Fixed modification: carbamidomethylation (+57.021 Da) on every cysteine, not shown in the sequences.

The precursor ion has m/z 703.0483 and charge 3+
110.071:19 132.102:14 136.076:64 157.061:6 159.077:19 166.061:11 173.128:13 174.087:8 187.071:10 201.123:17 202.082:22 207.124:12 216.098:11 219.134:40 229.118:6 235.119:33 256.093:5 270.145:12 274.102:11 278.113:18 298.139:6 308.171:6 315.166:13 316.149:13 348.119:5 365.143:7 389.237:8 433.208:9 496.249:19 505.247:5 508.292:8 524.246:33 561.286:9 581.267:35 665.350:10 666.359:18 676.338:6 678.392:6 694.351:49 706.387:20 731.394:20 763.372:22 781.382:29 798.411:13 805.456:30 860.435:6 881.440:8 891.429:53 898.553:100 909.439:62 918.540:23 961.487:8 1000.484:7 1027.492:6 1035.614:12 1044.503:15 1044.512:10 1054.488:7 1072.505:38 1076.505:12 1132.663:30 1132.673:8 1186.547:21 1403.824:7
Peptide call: KPEHTLVLLDTEGLGDIEK
Match probability: 90%
Modified residues: none; Theoretical neutral mass: 2106.1208 Da; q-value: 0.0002; Measured neutral mass: 2106.123 Da; Order not fixed by the main ion series: K1-L6, G13-L14, G15-D16, I17-K19
Assigned peaks: immonium H = 110.071, y3 = 389.237, y5 = 561.286, a6 = 678.392, b6 = 706.387, y7 = 731.394, b7 = 805.456, y8 = 860.435, b8 = 918.540, y9 = 961.487, y10 = 1076.505
Likely co-fragmented peptide: DASLHGLSQYNSL, 2+, precursor 702.84. Ions: y1 = 132.102, b2 = 187.071, y2 = 219.134, b3 = 274.102, b5 = 524.246, b6 = 581.267, b7 = 694.351, b8 = 781.382, y8 = 881.440, b9 = 909.439, b10 = 1072.505, b11 = 1186.547

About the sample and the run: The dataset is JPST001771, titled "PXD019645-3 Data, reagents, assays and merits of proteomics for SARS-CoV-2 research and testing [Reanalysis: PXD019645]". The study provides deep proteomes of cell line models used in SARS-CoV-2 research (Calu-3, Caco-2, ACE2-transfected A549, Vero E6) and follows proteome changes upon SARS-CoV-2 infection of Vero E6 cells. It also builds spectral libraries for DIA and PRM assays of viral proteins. The sample: material: cells. The protease used was trypsin. The instrument used was Orbitrap Fusion Lumos.